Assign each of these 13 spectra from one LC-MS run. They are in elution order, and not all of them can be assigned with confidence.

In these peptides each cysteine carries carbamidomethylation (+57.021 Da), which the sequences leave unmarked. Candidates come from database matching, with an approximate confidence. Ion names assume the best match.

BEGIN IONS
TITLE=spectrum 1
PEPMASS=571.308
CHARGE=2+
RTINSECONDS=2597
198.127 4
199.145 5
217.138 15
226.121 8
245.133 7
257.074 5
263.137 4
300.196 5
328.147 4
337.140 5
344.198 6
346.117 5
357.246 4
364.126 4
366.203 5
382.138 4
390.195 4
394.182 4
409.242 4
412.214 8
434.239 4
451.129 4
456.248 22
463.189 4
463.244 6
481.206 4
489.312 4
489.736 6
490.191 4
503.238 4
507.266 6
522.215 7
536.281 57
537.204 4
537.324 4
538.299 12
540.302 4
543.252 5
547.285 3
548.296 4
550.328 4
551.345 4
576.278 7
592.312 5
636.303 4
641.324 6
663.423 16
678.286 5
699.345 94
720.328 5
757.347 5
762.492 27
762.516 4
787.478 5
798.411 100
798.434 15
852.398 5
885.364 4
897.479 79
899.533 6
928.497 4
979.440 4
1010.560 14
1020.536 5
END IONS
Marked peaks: -
Best hit: no reliable match

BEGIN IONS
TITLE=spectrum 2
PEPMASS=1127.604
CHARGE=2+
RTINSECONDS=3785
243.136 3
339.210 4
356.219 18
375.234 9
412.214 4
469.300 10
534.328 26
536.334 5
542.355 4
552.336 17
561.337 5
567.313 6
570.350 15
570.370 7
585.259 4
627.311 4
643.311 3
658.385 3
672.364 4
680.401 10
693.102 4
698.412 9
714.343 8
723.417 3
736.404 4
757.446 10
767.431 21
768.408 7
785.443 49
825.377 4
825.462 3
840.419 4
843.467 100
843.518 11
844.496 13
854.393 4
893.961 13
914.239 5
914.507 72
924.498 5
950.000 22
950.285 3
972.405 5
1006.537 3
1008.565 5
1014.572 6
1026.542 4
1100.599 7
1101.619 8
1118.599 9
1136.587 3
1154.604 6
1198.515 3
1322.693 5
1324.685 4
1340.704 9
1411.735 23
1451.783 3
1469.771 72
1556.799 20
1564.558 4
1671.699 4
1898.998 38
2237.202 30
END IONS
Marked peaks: 375.23 (y3); 561.34 (y5); 843.47 (y8); 914.51 (y9); 1100.60 (y11); 1469.77 (y15); 1556.80 (y16); 1899.00 (y19); 950.00 (y19^2); 1006.54 (y20^2); 243.14 (b2); 356.22 (b3); 469.30 (b4); 570.35 (b5); 698.41 (b6); 785.44 (b7); 1026.54 (b10); 1154.60 (b11); 1340.70 (b13); 1411.74 (b14); 672.36 (y6-NH3); 825.46 (y8-H2O); 1451.78 (y15-H2O); 552.34 (b5-H2O); 680.40 (b6-H2O); 767.43 (b7-H2O); 768.41 (b7-NH3); 1136.59 (b11-H2O); 1322.69 (b13-H2O); 542.36 (a5); 757.45 (a7); 1118.60 (precursor-H2O^2)
Best hit: EIILTQSPGSQSVAPGQSVSIR
Confidence: confident
Other contenders: none
PTMs: none
Molecular formula: C96H164N28O34
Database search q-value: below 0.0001

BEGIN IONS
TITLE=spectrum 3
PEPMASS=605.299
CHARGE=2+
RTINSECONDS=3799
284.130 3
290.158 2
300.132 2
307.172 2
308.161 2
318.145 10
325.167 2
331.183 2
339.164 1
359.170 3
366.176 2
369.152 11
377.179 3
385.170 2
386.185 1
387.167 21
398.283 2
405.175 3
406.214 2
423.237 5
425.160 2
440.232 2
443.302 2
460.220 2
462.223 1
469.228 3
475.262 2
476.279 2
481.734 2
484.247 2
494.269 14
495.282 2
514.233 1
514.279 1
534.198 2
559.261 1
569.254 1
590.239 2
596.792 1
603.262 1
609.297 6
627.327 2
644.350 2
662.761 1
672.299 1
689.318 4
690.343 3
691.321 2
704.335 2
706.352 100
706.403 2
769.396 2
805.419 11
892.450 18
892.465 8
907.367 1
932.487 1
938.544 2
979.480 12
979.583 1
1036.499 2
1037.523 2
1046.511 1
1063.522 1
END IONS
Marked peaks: 706.35 (y8); 805.42 (y9); 892.45 (y10); 318.15 (b3); 405.18 (b4); 690.34 (b7); 359.17 (y4-NH3); 689.32 (y8-NH3); 300.13 (b3-H2O); 387.17 (b4-H2O); 290.16 (a3); 596.79 (precursor-NH3^2)
Best hit: VSMSVVSGSSGGR
Confidence: probable
Other contenders: none
PTMs: none
Molecular formula: C47H84N16O19S
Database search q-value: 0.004

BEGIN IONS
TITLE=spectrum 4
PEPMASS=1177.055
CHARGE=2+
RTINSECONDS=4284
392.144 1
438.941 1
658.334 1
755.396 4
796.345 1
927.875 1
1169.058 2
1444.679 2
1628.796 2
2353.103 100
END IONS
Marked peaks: 658.33 (y6); 755.40 (y7); 1444.68 (y13); 1628.80 (y15); 392.14 (b3); 796.35 (b7); 2353.10 (precursor)
Best hit: DFEFSVAIEESSEKPPADVEK
Confidence: probable
Other contenders: none
PTMs: none
Molecular formula: C104H157N23O39
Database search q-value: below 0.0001

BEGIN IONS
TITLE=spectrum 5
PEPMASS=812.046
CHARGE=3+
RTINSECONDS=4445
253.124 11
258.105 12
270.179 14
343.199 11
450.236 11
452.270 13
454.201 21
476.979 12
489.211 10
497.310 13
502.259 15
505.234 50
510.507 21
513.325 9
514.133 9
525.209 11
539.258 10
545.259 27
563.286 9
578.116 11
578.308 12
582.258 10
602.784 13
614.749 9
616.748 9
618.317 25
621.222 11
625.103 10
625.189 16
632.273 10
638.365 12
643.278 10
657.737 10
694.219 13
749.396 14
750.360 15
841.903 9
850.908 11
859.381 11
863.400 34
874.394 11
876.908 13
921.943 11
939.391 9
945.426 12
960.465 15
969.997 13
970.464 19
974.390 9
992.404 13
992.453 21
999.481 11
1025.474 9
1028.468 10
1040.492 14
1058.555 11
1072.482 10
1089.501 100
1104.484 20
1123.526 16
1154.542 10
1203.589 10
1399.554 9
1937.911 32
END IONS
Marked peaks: 505.23 (y5); 253.12 (y5^2); 618.32 (y6); 863.40 (y8); 992.45 (y9); 1089.50 (y10); 545.26 (y10^2); 258.11 (b3); 1104.48 (b10); 1072.48 (y10-NH3); 974.39 (b9-NH3); 1040.49 (b10-CH4SO)
Best hit: GEALTEEM[Oxidation]NIQLPENMIDGSAR
Confidence: probable
Other contenders: none
PTMs: oxidation on M8
Molecular formula: C99H164N28O39S2
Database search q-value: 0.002

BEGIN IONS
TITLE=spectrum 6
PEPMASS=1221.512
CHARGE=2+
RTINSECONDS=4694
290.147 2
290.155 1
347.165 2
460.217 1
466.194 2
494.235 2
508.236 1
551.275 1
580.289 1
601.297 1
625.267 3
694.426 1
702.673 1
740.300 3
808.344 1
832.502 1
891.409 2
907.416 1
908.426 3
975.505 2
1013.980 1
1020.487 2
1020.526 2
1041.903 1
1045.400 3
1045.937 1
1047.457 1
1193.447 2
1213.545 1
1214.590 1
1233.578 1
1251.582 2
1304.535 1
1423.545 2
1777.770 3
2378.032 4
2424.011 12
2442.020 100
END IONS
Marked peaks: 290.15 (y2); 347.17 (y3); 494.24 (y4); 625.27 (y5); 740.30 (y6); 1045.40 (y9); 1045.94 (y18^2); 466.19 (b4); 808.34 (b7); 907.42 (b8); 1020.49 (b9); 1233.58 (b11-NH3); 2442.02 (precursor)
Best hit: TSYNLNDVLTEM[Oxidation]GM[Oxidation]TDMFGDR
Confidence: probable
Other contenders: none
PTMs: oxidation on M12 and oxidation on M14
Molecular formula: C100H156N26O39S3
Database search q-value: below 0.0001

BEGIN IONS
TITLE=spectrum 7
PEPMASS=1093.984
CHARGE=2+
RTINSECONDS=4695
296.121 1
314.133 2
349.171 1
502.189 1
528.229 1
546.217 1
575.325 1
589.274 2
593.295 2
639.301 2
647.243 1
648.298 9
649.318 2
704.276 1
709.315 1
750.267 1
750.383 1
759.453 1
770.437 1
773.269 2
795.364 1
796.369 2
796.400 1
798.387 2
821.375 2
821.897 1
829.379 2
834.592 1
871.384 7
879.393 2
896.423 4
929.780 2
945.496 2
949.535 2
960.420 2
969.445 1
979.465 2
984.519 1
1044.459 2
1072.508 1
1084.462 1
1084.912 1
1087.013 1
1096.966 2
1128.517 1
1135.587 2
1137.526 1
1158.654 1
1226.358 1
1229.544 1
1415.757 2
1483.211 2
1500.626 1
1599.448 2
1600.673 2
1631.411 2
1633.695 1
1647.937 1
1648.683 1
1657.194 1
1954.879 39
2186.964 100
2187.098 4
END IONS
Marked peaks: 648.30 (y6); 795.36 (y7); 896.42 (y8); 1128.52 (y10); 1229.54 (y11); 821.38 (y15^2); 1954.88 (y18); 546.22 (b5); 871.38 (b8); 879.39 (y8-NH3); 979.47 (y9-H2O); 969.45 (y18-NH3^2); 2186.96 (precursor); 296.12 (PTD-H2O internal); 314.13 (PTD internal)
Best hit: TMPTDPLDSTMTTFPGSMEK
Confidence: probable
Other contenders: none
PTMs: none
Molecular formula: C92H147N21O34S3
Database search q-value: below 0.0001

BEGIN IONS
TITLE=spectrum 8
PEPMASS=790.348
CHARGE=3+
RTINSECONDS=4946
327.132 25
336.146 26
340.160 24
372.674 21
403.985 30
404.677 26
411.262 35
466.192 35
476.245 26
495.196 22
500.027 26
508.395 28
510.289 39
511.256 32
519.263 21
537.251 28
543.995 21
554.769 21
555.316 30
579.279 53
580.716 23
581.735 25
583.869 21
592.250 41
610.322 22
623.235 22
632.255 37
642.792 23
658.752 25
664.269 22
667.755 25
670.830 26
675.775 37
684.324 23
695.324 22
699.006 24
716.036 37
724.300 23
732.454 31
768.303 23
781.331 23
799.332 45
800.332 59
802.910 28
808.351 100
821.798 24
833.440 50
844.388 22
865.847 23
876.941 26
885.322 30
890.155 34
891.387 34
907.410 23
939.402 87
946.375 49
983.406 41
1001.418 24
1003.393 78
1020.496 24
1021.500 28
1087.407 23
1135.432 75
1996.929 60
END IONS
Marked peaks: 799.33 (y7); 946.38 (y8); 1003.39 (y9); 781.33 (y14^2); 466.19 (b4); 579.28 (b5); 808.35 (b7); 907.41 (b8); 1020.50 (b9); 519.26 (y5-CH4SO); 623.24 (y11-NH3^2); 1021.50 (b9 iso1)
Best hit: TSYNLNDVLSQMGM[Oxidation]TDM[Oxidation]FGGR
Confidence: probable
Other contenders: none
PTMs: oxidation on M14 and oxidation on M17
Molecular formula: C97H153N27O36S3
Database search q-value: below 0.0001

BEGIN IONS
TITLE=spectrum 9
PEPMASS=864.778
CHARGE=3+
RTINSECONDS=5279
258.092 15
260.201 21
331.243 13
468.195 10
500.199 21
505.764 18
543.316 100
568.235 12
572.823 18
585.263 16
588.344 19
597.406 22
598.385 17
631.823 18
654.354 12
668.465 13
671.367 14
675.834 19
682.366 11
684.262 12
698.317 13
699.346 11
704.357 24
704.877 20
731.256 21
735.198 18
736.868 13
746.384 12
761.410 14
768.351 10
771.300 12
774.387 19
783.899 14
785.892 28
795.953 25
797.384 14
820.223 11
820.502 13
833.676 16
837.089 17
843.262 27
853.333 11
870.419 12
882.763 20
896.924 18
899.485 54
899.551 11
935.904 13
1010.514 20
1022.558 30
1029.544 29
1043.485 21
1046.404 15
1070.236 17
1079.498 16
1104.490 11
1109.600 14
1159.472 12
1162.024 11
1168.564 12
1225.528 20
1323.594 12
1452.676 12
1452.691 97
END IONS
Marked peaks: 260.20 (y2); 543.32 (y5); 671.37 (y6); 899.49 (y8); 785.89 (y14^2); 1022.56 (b9); 1109.60 (b10); 1452.69 (b13); 654.35 (y6-NH3); 1010.51 (y9-NH3); 505.76 (y9-NH3^2)
Best hit: LPNLENLDLSDNNLQDLQPDALK
Confidence: probable
Other contenders: none
PTMs: none
Molecular formula: C111H182N30O41
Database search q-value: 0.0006

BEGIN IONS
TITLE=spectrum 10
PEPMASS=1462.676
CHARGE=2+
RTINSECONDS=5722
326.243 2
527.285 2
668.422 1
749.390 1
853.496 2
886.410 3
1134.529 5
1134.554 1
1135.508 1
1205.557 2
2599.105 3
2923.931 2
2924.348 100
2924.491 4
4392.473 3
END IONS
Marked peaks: 527.29 (y5); 886.41 (y8); 1134.53 (y10); 1205.56 (y11); 2599.11 (y22); 326.24 (b3); 853.50 (b7); 2924.35 (precursor)
Best hit: VIILNNWEM[Oxidation]CADMLATFEETPDPAK
Confidence: possible
Other contenders: VIILNNWEMCADM[Oxidation]LATFEETPDPAK (possible)
The fragments leave the site open.

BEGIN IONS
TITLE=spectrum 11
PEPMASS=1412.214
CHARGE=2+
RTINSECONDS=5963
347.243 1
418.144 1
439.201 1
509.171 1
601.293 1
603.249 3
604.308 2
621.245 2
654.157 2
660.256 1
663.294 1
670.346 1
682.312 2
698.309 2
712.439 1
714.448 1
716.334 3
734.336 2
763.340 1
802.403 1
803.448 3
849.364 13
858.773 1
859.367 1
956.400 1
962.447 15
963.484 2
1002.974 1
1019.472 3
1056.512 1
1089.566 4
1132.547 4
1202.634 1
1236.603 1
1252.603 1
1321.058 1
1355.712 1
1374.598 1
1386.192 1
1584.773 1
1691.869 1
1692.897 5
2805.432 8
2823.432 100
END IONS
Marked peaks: 803.45 (y7); 1089.57 (y10); 1691.87 (y16); 621.25 (b6); 734.34 (b7); 849.36 (b8); 962.45 (b9); 1019.47 (b10); 1132.55 (b11); 603.25 (b6-H2O); 716.33 (b7-H2O); 2823.43 (precursor)
Best hit: DASM[Oxidation]SILDIGLPTGFTVNTADLDLLSK
Confidence: probable
Other contenders: none
PTMs: oxidation on M4
Molecular formula: C123H203N29O44S
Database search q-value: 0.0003

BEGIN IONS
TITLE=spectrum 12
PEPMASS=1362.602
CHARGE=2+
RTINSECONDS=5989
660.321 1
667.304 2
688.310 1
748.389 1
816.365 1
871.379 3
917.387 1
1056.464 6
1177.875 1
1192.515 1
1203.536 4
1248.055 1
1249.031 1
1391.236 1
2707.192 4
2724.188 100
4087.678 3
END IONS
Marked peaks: 667.30 (y5); 871.38 (y7); 1056.46 (y9); 1203.54 (y10); 2724.19 (precursor)
Best hit: VMNNDLDNFMVEVFGQGFEEDFK
Confidence: possible
Other contenders: none

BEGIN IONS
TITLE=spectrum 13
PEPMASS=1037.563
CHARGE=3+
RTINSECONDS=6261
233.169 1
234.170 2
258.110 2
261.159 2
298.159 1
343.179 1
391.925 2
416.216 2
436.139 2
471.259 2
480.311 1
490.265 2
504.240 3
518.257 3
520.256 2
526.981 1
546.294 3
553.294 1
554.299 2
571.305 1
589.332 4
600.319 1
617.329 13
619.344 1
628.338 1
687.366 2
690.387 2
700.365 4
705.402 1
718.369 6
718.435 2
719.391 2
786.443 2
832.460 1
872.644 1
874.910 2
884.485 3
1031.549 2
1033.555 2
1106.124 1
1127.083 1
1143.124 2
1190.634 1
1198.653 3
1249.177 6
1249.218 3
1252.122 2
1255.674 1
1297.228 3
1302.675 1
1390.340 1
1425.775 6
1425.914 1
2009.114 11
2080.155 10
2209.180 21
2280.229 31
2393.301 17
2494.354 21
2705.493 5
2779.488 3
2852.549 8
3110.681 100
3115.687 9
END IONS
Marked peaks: 1255.67 (y11); 628.34 (y11^2); 2009.11 (y19); 2080.16 (y20); 2209.18 (y21); 2280.23 (y22); 2393.30 (y23); 2494.35 (y24); 1297.23 (y25^2); 2779.49 (y27); 1425.78 (y28^2); 261.16 (b2); 518.26 (b5); 617.33 (b6); 718.37 (b7); 1031.55 (b10); 619.34 (y11-H2O^2); 700.37 (b7-H2O); 884.49 (b9-H2O); 233.17 (a2); 490.27 (a5); 589.33 (a6); 3110.68 (precursor); 258.11 (AGE internal)
Best hit: FLAGEVTIAEAAQALLASVHMVTADLEVIK
Confidence: probable
Other contenders: none
PTMs: none
Molecular formula: C140H232N34O43S
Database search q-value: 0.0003

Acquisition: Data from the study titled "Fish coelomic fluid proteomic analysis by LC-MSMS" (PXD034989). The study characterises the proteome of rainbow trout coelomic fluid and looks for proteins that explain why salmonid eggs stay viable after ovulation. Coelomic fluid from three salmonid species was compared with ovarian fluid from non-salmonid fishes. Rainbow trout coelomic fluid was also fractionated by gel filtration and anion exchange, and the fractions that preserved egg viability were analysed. The enzyme used for digestion was trypsin. Source instrument: timsTOF Pro.